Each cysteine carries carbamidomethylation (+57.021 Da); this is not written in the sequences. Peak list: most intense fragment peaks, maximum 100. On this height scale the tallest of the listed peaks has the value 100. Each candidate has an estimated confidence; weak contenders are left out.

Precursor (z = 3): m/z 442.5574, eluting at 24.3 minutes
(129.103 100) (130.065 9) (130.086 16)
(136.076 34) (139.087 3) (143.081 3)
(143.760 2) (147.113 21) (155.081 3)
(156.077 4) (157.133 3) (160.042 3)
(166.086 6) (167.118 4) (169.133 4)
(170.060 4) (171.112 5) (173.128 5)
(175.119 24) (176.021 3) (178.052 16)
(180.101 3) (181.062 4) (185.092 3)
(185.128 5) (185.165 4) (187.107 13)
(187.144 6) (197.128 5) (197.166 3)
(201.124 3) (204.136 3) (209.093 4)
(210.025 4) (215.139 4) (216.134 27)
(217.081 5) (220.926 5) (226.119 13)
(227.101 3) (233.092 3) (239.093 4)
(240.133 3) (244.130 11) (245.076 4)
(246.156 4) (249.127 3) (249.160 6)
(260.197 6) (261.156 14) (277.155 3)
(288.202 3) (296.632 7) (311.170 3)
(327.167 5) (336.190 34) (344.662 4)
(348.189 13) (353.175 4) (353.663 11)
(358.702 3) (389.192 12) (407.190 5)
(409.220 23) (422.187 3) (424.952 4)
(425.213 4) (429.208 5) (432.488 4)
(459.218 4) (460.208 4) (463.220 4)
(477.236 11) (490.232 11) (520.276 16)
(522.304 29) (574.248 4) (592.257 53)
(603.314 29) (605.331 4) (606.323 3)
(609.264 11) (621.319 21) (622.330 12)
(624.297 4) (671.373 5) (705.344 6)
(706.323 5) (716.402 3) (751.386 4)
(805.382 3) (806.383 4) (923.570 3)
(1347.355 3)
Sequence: DKYLTLDESKN - near certain
Elemental formula: C57H92N14O22; Theoretical neutral mass: 1324.6511 Da; Cleavages seen: 8 of 10; Species: Dictyostelium discoideum; Neutral mass: 1324.650 Da; Residues the ladder does not order: D1-K2, K10-N11
Fragment assignments: y2 (261.156), y3 (348.189), y4 (477.236), y5 (592.257), y5 2+ (296.632), y6 (705.344), y6 2+ (353.175), y7 (806.383), b2 (244.130), b3 (407.190), b4 (520.276), b5 (621.319), b5 2+ (311.170), y3-NH3 2+ (166.086), y4-H2O (459.218), y4-NH3 (460.208), y5-H2O (574.248), y6-NH3 2+ (344.662), b2-H2O (226.119), b2-NH3 (227.101), b5-H2O (603.314), b6-H2O (716.402), b6-H2O 2+ (358.702), a2 (216.134), imm. Y (136.076)
Likely interfering peptide: EGHGVEPVIYAR, charge 3, m/z 442.90; its peaks: y1 (175.119), y2 (246.156), y3 (409.220), y4 (522.304), b6 (609.264), b8 (805.382)

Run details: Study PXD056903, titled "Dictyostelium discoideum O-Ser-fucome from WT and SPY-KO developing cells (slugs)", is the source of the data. The sample comes from Dictyostelium discoideum. Sample conditions: strain: AX3; genotype: wild type; treatment: immunoprecipitation with anti-O-Ser-fucose antibody; extract: anti-FOS immunoprecipitate. Cleavage enzyme: trypsin. MS/MS on Q Exactive Plus, fragmentation by HCD.